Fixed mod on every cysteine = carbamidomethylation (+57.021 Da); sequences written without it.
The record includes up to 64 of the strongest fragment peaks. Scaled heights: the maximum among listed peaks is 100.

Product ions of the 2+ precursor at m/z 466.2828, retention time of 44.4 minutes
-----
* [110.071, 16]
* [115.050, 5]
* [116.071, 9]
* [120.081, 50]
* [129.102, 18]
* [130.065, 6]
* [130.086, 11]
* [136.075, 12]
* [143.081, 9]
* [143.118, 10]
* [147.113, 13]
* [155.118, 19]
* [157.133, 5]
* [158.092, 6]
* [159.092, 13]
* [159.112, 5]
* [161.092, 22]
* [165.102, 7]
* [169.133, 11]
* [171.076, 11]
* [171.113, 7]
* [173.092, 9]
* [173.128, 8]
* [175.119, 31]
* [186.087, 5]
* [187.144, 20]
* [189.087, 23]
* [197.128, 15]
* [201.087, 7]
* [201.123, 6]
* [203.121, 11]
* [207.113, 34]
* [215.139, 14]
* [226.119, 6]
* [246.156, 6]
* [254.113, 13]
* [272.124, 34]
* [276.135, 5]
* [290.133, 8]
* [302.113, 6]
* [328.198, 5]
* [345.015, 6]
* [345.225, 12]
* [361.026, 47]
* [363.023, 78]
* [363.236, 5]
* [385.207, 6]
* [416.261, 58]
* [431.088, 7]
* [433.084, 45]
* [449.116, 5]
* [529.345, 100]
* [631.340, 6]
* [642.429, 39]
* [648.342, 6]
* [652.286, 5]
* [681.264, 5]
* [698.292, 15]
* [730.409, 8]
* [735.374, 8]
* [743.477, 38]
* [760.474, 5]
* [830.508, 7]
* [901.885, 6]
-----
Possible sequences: {"TSTILAVAR": 0.99}
Modifications: none
Elemental formula: C40H74N12O13
Bonds covered: 8 of 8
From protein: Replication factor C subunit 3 (A0A0F7SSB2)
Residues whose order the peaks leave open: none
Peaks accounted for:
y1 175.12
y2 246.16
y3 345.23
y4 416.26
y5 529.35
y6 642.43
y7 743.48
y8 830.51
b2 189.09
b3 290.13
y1-NH3 158.09
y3-NH3 328.20
y7-H2O++ 363.24
b2-H2O 171.08
b3-H2O 272.12
b4-H2O 385.21
a2 161.09

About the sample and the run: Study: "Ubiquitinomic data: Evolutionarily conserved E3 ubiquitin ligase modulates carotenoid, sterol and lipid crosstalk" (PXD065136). Sampled organism(s): Phaffia rhodozyma. The peptides result from digestion with trypsin. Instrument and fragmentation method: Q Exactive HF-X, HCD.